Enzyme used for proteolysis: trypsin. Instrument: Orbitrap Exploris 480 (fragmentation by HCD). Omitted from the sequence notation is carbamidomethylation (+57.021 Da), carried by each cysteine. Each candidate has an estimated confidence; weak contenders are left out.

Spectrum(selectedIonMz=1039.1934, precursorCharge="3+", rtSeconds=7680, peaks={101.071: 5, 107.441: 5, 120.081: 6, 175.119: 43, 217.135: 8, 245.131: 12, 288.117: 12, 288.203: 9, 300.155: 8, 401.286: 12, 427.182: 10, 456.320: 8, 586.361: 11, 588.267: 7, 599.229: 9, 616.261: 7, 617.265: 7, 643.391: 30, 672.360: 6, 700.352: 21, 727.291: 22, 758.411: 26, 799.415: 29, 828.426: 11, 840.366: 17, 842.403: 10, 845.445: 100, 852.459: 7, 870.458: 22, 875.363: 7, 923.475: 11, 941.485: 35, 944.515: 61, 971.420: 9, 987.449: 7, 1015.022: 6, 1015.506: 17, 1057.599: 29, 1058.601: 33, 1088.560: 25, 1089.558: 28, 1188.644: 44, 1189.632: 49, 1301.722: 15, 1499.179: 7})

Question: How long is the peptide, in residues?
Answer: Peptide length = 30 residues.

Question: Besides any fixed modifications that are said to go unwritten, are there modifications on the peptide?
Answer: Modifications to report: none.

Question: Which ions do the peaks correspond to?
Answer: 175.119 is y1 | 288.203 is y2 | 401.286 is y3 | 586.361 is y5 | 643.391 is y6 | 758.411 is y7 | 845.445 is y8 | 944.515 is y9 | 1057.599 is y10 | 1188.644 is y11 | 1301.722 is y12 | 288.117 is b3 | 700.352 is b7 | 799.415 is b8 | 870.458 is b9 | 941.485 is b10 | 1088.560 is b11 | 828.426 is y8-NH3 | 852.459 is b9-H2O | 923.475 is b10-H2O | 672.360 is a7 | 217.135 is int(IM-CO) | 245.131 is int(IM) | 300.155 is int(GEI) | 427.182 is int(PVDD) | 599.229 is int(PVDDGD) | 101.071 is immonium Q | 120.081 is immonium F | 1058.601 is y10 iso1 | 1089.558 is b11 iso1

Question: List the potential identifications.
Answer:
1. TGEIGELVAAFPVDDGDQIMLVSDGGQLIR (confidence 99%)

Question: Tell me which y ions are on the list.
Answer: y1, y2, y3, y5, y6, y7, y8, y9, y10, y11 and y12.

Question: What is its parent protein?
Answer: DNA gyrase subunit A (gyrA, Q1MGM8, Rhizobium johnstonii), residues 836 to 865 (not unique: other genes encoding it, 1).